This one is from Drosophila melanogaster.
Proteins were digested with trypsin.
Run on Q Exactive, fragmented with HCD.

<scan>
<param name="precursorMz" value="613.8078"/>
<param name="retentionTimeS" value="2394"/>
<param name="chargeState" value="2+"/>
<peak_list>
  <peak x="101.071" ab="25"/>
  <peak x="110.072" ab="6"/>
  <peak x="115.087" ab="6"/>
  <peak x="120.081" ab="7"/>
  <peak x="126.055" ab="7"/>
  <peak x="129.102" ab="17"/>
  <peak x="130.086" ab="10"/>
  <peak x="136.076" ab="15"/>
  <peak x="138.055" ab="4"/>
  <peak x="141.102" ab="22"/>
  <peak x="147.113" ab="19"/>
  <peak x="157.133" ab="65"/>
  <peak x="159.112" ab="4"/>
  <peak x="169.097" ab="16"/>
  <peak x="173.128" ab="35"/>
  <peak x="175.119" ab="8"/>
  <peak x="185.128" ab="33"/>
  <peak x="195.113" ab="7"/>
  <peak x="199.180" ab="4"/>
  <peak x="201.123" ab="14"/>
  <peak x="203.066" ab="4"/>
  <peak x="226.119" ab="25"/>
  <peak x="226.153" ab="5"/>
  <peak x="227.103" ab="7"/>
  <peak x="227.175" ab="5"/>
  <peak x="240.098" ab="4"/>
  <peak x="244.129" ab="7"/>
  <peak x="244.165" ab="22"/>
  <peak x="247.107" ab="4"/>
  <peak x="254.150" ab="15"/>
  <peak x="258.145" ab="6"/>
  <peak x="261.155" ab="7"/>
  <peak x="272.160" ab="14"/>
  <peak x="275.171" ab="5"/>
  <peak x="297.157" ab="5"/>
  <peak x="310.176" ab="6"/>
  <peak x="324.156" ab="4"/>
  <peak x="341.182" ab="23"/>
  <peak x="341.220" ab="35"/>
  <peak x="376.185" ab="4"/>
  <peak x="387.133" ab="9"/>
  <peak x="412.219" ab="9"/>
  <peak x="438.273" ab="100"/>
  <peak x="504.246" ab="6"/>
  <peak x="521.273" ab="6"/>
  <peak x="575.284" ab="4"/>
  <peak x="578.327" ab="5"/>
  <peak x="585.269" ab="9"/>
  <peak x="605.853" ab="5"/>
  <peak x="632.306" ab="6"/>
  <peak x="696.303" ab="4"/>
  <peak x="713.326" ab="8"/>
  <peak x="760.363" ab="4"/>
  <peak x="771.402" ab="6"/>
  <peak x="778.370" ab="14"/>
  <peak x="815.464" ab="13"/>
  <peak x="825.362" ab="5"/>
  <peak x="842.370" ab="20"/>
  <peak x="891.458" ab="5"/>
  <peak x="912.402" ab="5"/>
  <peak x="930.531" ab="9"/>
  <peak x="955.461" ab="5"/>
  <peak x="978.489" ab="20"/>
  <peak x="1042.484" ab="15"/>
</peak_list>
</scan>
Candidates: {"ALSIEQM[Oxidation]YQK": "secure, 99%"}
Molecular formula: C53H87N13O18S
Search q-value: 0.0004
Organism: Drosophila melanogaster
Neutral mass: 1225.601 Da
Order taken from the database: A1-L2, M7-Y8
Annotation: 101.071 -> immonium Q; 129.102 -> y1-H2O+; 130.086 -> y1-NH3+; 136.076 -> immonium Y; 147.113 -> y1+; 157.133 -> a2+; 185.128 -> b2+; 244.165 -> a3+; 254.150 -> b3-H2O+; 258.145 -> y2-NH3+; 272.160 -> b3+; 275.171 -> y2+; 521.273 -> y4-CH4SO+; 585.269 -> y4+; 696.303 -> y5-NH3+; 713.326 -> y5+; 778.370 -> y6-CH4SO+; 842.370 -> y6+; 891.458 -> y7-CH4SO+; 955.461 -> y7+; 978.489 -> y8-CH4SO+; 1042.484 -> y8+